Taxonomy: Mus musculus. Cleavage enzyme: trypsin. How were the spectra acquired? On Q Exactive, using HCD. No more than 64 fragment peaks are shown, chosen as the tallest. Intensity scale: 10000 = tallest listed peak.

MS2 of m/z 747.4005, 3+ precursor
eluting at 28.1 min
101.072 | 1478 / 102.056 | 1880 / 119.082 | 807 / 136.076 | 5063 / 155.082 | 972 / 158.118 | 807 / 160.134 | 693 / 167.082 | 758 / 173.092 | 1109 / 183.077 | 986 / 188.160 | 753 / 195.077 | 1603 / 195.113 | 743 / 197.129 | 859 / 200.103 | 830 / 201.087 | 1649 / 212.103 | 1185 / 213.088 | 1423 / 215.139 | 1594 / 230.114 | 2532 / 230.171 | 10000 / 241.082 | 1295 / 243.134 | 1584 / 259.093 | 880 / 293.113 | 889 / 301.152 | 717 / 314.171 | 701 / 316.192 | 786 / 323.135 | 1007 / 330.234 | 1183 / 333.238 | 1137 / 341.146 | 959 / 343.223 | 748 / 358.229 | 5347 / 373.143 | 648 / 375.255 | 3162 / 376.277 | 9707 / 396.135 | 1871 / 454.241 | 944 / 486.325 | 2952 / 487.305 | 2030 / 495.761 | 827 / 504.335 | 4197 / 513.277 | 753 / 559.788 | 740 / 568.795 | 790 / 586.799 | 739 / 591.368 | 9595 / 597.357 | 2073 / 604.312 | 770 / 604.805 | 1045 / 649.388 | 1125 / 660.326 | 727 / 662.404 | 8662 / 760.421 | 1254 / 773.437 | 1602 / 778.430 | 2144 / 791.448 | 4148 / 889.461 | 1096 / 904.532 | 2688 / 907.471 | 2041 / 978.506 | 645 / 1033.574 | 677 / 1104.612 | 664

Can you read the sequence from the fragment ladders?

Taking the precursor at m/z 747.4005 with its charge of 3+, we get a neutral mass of 2239.180 Da.

With water plus a proton (19.018) as the starting point, the y ladder from the C-terminus reads:
y1 376.277: +357.259 = K(+229.16)
y2 504.335: +128.058 = Q
y3 591.368: +87.033 = S
y4 662.404: +71.036 = A
y5 791.448: +129.044 = E
y6 904.532: +113.084 = L/I
y7 1033.574: +129.042 = E
y8 1104.612: +71.038 = A
From the end of the y ladder to the whole peptide (MH+): 1135.57 = an open gap

b ladder, read from the N-terminal end, beginning with a proton (1.007):
b2 486.325: +485.318 = possibly K(+229.16) + Q
b3 649.388: +163.063 = Y
b4 778.430: +129.042 = E
b5 907.471: +129.041 = E

From b 907.471, y 1104.612 and the neutral mass: 229.11 = possibly Q + T

So far the sequence reads [485.318 Da]YEE[229.11 Da]AELEASQK[+229.1629], with masses in place of the unread parts. Any L could be I.

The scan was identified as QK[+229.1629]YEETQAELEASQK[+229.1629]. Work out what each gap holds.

Gap 485.318 -> QK[+229.1629] (485.316)
Gap 229.11 -> TQ (229.106)
Calculated mass 2239.174 Da; observed 2239.180 Da.

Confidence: near certain
Assignments:
* 101.072 = a1
* 102.056 = imm. E
* 136.076 = imm. Y
* 173.092 = internal AE-CO
* 183.077 = internal AE-H2O
* 200.103 = internal QA
* 201.087 = internal AE
* 212.103 = internal TQ-H2O
* 215.139 = internal EL-CO
* 230.114 = internal TQ
* 230.171 = cleaved tag
* 241.082 = internal EE-H2O
* 243.134 = internal EL
* 259.093 = internal EE
* 293.113 = internal YE
* 301.152 = internal TQA
* 314.171 = internal AEL
* 316.192 = b3-H2O^2+
* 376.277 = y1
* 454.241 = b5^2+
* 486.325 = b2
* 487.305 = y2-NH3
* 495.761 = b6-H2O^2+
* 504.335 = y2
* 559.788 = b7-H2O^2+
* 568.795 = b7^2+
* 591.368 = y3
* 604.312 = b8^2+
* 649.388 = b3
* 660.326 = b9-NH3^2+
* 662.404 = y4
* 760.421 = b4-H2O
* 773.437 = y5-H2O
* 778.430 = b4
* 791.448 = y5
* 889.461 = b5-H2O
* 904.532 = y6
* 907.471 = b5
* 1033.574 = y7
* 1104.612 = y8